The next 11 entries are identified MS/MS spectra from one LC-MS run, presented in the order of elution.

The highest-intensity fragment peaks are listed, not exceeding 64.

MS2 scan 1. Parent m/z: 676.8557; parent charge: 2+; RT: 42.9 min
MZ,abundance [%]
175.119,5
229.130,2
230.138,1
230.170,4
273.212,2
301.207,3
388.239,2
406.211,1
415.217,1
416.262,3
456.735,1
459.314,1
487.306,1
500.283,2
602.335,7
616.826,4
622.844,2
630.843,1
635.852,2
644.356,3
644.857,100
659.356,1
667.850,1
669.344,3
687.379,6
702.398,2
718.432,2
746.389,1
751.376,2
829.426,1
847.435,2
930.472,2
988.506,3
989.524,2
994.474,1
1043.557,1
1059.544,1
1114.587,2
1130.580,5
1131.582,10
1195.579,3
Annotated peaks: y1 +R at 175.12; y7 at 751.38; b1 +[TMT6plex]-A at 301.21; b2 +S at 388.24; b3 +V at 487.31; b4 +D at 602.34; b5 +G at 659.36; b6 +S at 746.39; b7 +T at 847.44; b8 +M[Oxidation] at 994.47; y2-NH3 at 229.13; y7-CH4SO at 687.38; y10-CH4SO at 988.51; b7-H2O at 829.43; b8-CH4SO at 930.47; b9-CH4SO at 1043.56; b10-CH4SO at 1114.59; a1 at 273.21; a3 at 459.31; prec-CH4SO^2+ at 644.86; prec-H2O^2+ at 667.85; intact tag at 230.17
ID: [TMT6plex]-ASVDGSTM[Oxidation]IAR (firm)
Modifications: a TMT 6/10/11-plex tag on the N-terminus and oxidation on M8
Chemical formula: C52[13C]4H98N15[15N]O20S
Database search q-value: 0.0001
Stretches of unproven order: I9-A10

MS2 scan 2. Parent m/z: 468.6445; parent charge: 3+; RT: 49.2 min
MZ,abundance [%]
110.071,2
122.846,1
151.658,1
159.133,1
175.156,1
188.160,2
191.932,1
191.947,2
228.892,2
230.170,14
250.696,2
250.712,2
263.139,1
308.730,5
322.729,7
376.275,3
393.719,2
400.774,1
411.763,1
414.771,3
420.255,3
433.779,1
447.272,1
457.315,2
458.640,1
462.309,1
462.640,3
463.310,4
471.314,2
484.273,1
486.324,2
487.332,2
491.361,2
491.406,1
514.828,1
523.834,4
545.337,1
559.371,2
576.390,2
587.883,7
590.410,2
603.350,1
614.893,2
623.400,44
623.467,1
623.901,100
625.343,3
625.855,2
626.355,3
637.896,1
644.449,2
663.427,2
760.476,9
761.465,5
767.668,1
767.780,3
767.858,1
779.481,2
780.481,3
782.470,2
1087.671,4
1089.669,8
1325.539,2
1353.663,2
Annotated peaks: y1 +K[TMT6plex] at 376.28; y2 +S at 463.31; y3 +L at 576.39; y4 +S at 663.43; y5 +P at 760.48; y6^2+ +K[TMT6plex] at 559.37; b2 +[TMT6plex]-GK[TMT6plex] at 644.45; b2^2+ at 322.73; b4^2+ +PS at 414.77; b5^2+ +L at 471.31; b6^2+ +S at 514.83; b5-H2O^2+ at 462.31; prec-H2O^3+ at 462.64; intact tag at 230.17
ID: [TMT6plex]-GK[TMT6plex]PSLSK[TMT6plex] (good)
Modifications: a TMT 6/10/11-plex tag on the N-terminus, a TMT 6/10/11-plex tag on K2 and a TMT 6/10/11-plex tag on K7
Chemical formula: C55[13C]12H117N12[15N]3O16
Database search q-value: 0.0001
Stretches of unproven order: none

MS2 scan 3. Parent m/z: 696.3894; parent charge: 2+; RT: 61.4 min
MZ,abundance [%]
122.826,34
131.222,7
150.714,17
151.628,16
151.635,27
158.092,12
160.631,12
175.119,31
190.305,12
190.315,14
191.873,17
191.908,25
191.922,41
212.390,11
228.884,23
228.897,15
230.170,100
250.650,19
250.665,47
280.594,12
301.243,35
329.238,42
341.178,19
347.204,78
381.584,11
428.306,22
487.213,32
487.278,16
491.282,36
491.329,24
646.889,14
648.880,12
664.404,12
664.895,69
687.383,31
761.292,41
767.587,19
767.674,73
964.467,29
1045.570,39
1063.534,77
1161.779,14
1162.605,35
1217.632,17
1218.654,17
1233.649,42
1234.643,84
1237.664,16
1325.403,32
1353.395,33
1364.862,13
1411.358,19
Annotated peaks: y1 +R at 175.12; y3 +TA at 347.20; y10 at 964.47; y11 +V at 1063.53; b1 +[TMT6plex]-V at 329.24; b2 +V at 428.31; b9 at 1045.57; y1-NH3 at 158.09; a1 at 301.24; prec-H2O^2+ at 687.38; intact tag at 230.17
ID: [TMT6plex]-VVGSGTSLDTAR (good)
Modifications: a TMT 6/10/11-plex tag on the N-terminus
Chemical formula: C55[13C]4H103N16[15N]O21
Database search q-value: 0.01
Stretches of unproven order: G3-D9, T10-A11

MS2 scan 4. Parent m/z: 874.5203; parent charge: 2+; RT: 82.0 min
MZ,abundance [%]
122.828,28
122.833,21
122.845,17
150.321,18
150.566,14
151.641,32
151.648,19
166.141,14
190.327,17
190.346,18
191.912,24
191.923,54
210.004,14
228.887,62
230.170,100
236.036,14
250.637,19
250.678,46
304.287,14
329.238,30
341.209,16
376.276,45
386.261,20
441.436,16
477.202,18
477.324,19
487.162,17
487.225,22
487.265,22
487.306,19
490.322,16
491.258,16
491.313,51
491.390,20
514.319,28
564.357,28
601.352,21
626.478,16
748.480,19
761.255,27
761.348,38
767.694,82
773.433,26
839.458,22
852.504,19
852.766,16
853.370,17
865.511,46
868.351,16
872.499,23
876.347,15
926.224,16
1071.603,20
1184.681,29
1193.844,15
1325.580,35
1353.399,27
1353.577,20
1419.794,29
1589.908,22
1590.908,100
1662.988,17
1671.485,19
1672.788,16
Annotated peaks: y1 +K[TMT6plex] at 376.28; y2 +T at 477.32; y3 +S at 564.36; y5 +AL at 748.48; y12 at 1419.79; b1 +[TMT6plex]-V at 329.24; b2 +G at 386.26; b3 +Q at 514.32; b4 +S at 601.35; b6 +AT at 773.43; b7 +V at 872.50; b9 +QA at 1071.60; b10 +L at 1184.68; prec-H2O^2+ at 865.51; intact tag at 230.17
ID: [TMT6plex]-VGQSATVQALSTK[TMT6plex] (firm)
Modifications: a TMT 6/10/11-plex tag on the N-terminus and a TMT 6/10/11-plex tag on K13
Chemical formula: C70[13C]8H136N18[15N]2O24
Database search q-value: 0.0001
Stretches of unproven order: A5-T6

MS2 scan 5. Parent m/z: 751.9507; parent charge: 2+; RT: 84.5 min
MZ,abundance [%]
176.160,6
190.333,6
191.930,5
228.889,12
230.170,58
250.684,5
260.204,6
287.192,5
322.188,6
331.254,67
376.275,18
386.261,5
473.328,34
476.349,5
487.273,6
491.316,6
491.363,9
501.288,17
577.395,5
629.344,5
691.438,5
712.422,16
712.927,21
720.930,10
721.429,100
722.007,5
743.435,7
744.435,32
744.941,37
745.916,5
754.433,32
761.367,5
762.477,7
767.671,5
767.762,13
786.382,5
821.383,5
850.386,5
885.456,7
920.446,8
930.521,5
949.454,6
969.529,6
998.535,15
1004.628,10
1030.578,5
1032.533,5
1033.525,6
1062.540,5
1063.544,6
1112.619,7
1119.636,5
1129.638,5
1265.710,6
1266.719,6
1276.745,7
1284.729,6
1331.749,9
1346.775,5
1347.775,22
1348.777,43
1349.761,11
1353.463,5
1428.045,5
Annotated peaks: y1 +K[TMT6plex] at 376.28; b1 +[TMT6plex]-G at 287.19; b2 +V at 386.26; b3 +D at 501.29; b4 +Q at 629.34; prec-NH3^2+ at 743.44; intact tag at 230.17
ID: [TMT6plex]-GVDQLANTVK[TMT6plex] (good)
Modifications: a TMT 6/10/11-plex tag on the N-terminus and a TMT 6/10/11-plex tag on K10
Chemical formula: C60[13C]8H117N15[15N]2O20
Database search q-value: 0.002
Protein: Chaperonin GroEL (groL, A0AAP8J127)
Stretches of unproven order: L5-V9

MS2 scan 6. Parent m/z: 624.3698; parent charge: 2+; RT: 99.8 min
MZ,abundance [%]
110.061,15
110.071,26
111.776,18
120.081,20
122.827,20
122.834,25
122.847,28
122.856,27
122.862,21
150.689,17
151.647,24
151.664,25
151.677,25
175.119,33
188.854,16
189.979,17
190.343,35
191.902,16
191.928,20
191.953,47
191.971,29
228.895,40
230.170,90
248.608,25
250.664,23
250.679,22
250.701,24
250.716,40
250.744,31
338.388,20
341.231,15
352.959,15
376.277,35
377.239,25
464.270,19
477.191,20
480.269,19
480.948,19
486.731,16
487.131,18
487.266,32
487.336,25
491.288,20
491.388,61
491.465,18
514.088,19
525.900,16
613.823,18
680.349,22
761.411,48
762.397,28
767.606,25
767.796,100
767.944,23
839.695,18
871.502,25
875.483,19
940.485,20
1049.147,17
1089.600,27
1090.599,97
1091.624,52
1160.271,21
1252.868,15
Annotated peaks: y1 +R at 175.12; y8 at 871.50; b1 +[TMT6plex]-F at 377.24; b2 +S at 464.27; b5 +PSN at 762.40; b6 +L at 875.48; Imm-F at 120.08; intact tag at 230.17
ID: [TMT6plex]-FSPSNLVVR (good)
Modifications: a TMT 6/10/11-plex tag on the N-terminus
Chemical formula: C54[13C]4H95N14[15N]O15
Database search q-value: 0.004
Stretches of unproven order: P3-N5

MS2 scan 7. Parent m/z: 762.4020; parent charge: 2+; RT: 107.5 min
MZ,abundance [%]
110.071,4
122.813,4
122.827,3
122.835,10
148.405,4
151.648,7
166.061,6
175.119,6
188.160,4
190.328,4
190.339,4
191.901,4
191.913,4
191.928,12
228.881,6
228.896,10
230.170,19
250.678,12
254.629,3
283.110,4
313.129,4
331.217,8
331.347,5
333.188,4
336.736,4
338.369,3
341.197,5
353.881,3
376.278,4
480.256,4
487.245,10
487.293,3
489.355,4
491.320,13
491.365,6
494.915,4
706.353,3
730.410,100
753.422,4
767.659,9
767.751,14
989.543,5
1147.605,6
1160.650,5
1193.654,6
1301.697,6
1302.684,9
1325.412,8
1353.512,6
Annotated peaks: y1 +R at 175.12; y3 +GT at 333.19; y4 +F at 480.26; y6 +PE at 706.35; y9 +LGI at 989.54; y11 +GT at 1147.61; prec-CH4SO^2+ at 730.41; intact tag at 230.17
ID: [TMT6plex]-M[Oxidation]GTLGIPEFGTR (good)
Modifications: a TMT 6/10/11-plex tag on the N-terminus and oxidation on M1
Chemical formula: C64[13C]4H111N16[15N]O20S
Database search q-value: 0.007
Protein: DNA polymerase III PolC-type (polC, A0AB74IC53)
Stretches of unproven order: G2-T3, L4-I6, P7-E8, G10-T11

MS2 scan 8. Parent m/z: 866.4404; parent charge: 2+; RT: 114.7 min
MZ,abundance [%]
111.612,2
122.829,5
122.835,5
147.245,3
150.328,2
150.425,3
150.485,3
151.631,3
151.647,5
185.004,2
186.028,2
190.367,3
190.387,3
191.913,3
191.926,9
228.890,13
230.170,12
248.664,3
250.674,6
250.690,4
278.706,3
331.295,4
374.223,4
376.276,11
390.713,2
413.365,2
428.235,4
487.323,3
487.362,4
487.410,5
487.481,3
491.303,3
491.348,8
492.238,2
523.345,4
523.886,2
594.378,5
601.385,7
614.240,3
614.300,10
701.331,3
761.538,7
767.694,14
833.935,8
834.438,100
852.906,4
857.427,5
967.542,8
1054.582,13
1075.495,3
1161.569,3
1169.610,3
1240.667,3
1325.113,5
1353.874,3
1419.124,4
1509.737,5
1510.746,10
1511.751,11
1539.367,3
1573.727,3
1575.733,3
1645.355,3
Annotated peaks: y1 +K[TMT6plex] at 376.28; y2 +F at 523.35; y3 +A at 594.38; y6 +PFE at 967.54; y7 +S at 1054.58; y8 +D at 1169.61; b2 +[TMT6plex]-M[Oxidation]D at 492.24; b2-CH4SO at 428.24; b4-CH4SO at 614.30; b5-CH4SO at 701.33; prec-CH4SO^2+ at 834.44; prec-H2O^2+ at 857.43; intact tag at 230.17
ID: [TMT6plex]-M[Oxidation]DADSPFEAFK[TMT6plex] (good)
Modifications: a TMT 6/10/11-plex tag on the N-terminus, oxidation on M1 and a TMT 6/10/11-plex tag on K11
Chemical formula: C72[13C]8H120N14[15N]2O24S
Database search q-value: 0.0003
Stretches of unproven order: M1-D2, P6-E8

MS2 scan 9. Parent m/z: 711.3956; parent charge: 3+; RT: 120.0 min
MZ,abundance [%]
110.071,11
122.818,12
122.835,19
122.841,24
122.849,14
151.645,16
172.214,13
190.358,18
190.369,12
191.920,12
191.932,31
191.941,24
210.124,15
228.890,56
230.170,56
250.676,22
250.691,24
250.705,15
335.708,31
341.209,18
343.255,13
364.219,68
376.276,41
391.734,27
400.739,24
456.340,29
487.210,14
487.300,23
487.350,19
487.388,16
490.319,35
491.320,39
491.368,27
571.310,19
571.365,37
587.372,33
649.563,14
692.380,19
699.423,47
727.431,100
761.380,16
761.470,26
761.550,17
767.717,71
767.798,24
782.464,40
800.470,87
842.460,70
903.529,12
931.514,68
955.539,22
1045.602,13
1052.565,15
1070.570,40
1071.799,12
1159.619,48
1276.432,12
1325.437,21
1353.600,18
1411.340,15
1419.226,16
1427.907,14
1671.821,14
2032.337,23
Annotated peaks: y1 +K[TMT6plex] at 376.28; y2 +N at 490.32; y3 +P at 587.37; b1 +[TMT6plex]-L at 343.26; b2 +I at 456.34; b3 +D at 571.37; b4 +Q at 699.42; b5 +T at 800.47; b6 +M at 931.51; b8 +ID at 1159.62; y4-H2O^2+ at 335.71; y5-H2O at 727.43; y5-H2O^2+ at 364.22; y6-H2O at 842.46; y7-H2O at 955.54; y8-H2O at 1070.57; b5-H2O at 782.46; intact tag at 230.17
ID: [TMT6plex]-LIDQTMIDLDGTPNK[TMT6plex] (firm)
Modifications: a TMT 6/10/11-plex tag on the N-terminus and a TMT 6/10/11-plex tag on K15
Chemical formula: C87[13C]8H160N20[15N]2O30S
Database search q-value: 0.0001
Protein: Enolase (eno, A0A171JAF8)
Stretches of unproven order: I7-D8, L9-T12

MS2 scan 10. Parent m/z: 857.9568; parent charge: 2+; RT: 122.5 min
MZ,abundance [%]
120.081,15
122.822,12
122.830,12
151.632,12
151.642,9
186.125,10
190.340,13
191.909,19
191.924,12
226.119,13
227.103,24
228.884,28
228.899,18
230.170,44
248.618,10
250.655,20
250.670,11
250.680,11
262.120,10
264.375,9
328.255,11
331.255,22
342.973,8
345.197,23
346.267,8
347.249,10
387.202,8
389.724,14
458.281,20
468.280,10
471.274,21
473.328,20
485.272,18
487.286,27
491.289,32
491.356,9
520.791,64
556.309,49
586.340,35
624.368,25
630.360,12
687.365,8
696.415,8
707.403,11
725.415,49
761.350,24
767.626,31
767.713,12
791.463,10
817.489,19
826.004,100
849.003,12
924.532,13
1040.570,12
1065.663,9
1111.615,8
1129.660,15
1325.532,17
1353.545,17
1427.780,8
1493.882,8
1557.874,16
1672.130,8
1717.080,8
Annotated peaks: b2 +[TMT6plex]-TH at 468.28; b4 +GV at 624.37; b5 +T at 725.42; b7^2+ +PF at 485.27; b8 +A at 1040.57; b8^2+ at 520.79; b9 +A at 1111.62; b9^2+ at 556.31; y2-H2O at 226.12; y2-NH3 at 227.10; b5-H2O at 707.40; internal PFAA at 387.20; Imm-F at 120.08; intact tag at 230.17
ID: [TMT6plex]-THGVTPFAAFNVQP (good)
Modifications: a TMT 6/10/11-plex tag on the N-terminus
Chemical formula: C77[13C]4H120N19[15N]O21
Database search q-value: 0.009
Protein: Uncharacterized protein (E6L36_05315, A0A508YU59)
Stretches of unproven order: T1-H2, G3-V4, P6-F7, F10-P14

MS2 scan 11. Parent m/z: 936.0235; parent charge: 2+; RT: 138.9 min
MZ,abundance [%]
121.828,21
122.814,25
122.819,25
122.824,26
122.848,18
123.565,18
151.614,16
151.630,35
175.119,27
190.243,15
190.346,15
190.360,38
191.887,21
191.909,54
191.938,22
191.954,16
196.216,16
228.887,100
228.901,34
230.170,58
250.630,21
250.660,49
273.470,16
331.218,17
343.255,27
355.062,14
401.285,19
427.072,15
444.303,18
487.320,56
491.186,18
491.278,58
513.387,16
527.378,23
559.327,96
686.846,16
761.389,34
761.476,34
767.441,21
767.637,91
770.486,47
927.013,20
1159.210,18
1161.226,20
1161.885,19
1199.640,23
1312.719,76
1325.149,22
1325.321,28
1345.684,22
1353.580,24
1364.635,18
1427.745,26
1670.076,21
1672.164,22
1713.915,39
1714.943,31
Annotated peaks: y1 +R at 175.12; y3 +LL at 401.29; y7 at 770.49; y12 at 1199.64; y13 +L at 1312.72; y14 +D at 1427.75; b1 +[TMT6plex]-T at 331.22; b2 +L at 444.30; b3 +D at 559.33; prec-H2O^2+ at 927.01; intact tag at 230.17
ID: [TMT6plex]-TLDLGEAGDNVGVLLR (good)
Modifications: a TMT 6/10/11-plex tag on the N-terminus
Chemical formula: C78[13C]4H140N21[15N]O27
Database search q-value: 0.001
Stretches of unproven order: G5-D9, N10-V13

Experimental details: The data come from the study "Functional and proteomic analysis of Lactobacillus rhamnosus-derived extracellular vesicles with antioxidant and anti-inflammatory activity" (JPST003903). Organism: Lacticaseibacillus rhamnosus. Recorded for this sample: strain: BS-Pro-8 (KCTC 15876BP); material: bacterial vesicles (extracellular vesicles and cell-derived vesicles, pooled); method: TMT 6-plex, nano-LC C18, Orbitrap Exploris 480; tmt channels: extracellular vesicles and cell-derived vesicles. The protease used was trypsin. Fragmentation method: HCD.